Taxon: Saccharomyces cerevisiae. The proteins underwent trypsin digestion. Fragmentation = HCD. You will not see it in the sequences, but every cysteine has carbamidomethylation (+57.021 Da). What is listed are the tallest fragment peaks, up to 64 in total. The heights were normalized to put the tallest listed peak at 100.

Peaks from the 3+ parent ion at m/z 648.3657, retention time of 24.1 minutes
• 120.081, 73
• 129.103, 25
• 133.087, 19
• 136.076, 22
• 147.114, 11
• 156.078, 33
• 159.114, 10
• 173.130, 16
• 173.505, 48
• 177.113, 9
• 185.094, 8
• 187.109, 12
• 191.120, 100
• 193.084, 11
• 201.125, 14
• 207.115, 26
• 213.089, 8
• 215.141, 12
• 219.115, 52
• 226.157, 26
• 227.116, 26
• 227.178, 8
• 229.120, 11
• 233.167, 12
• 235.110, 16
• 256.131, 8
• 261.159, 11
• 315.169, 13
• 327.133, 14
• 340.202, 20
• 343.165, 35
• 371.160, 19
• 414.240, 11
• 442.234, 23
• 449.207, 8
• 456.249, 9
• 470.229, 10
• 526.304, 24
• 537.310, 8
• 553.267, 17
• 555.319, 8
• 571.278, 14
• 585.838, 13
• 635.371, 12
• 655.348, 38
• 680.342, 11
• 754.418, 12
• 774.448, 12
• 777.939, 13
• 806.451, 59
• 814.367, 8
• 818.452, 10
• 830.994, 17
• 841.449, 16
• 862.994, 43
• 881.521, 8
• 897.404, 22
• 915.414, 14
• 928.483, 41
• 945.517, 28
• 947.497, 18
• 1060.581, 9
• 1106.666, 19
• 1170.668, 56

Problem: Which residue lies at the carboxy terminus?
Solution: K (lysine).

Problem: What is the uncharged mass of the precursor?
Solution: The m/z less the proton mass (1.00728), all multiplied by 3, is 1942.075 Da.

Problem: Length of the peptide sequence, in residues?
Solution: 18 residues in total.

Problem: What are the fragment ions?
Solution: 147.114 = y1 +K, 261.159 = y2 +N, 945.517 = y8, 537.310 = y9^2 +K, 1170.668 = y10 +P, 585.838 = y10^2, 635.371 = y11^2 +V, 777.939 = y14^2 +GDI, 806.451 = y15^2 +G, 862.994 = y16^2 +L, 219.115 = b2 +AF, 129.103 = y1-H2O, 881.521 = y8-CH4SO, 928.483 = y8-NH3, 1106.666 = y10-CH4SO, 774.448 = y15-CH4SO^2, 830.994 = y16-CH4SO^2, 191.120 = a2, 343.165 = int. LGGD, 120.081 = immonium F

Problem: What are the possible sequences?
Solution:
#1 AFLGGDIVPKPVDLM(ox)LNK, very strong